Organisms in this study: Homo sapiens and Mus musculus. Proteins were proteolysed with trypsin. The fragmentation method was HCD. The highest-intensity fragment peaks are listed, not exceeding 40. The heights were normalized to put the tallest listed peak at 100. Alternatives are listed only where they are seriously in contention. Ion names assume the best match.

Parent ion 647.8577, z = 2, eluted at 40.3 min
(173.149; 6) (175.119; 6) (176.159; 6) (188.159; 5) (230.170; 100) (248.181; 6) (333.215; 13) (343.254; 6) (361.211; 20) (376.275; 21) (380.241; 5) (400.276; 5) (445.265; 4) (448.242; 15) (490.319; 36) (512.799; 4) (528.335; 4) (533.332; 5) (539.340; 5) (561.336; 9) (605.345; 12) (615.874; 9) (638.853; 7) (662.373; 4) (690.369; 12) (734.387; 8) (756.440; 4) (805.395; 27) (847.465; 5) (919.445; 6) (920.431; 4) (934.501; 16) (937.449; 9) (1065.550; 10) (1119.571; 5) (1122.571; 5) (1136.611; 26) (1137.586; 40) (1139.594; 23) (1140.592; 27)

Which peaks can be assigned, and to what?
230.170 whole tag
333.215 a1
361.211 b1
376.275 y1
448.242 b2
490.319 y2
533.332 a3
605.345 y3
638.853 prec-18^2
662.373 a4
690.369 b4
734.387 y4
805.395 b5
847.465 y5
919.445 b6
934.501 y6

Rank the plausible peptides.
(+229.16)-MSLEDNK(+229.16)
Chance of being right: 0.99

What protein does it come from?
Transformation/transcription domain-associated protein (TRRAP, Q9Y4A5, Homo sapiens), residues 975 to 981; number of other genes with the same peptide: 1.

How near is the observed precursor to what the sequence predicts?
Expected m/z 647.8575; deviation +0.3 ppm.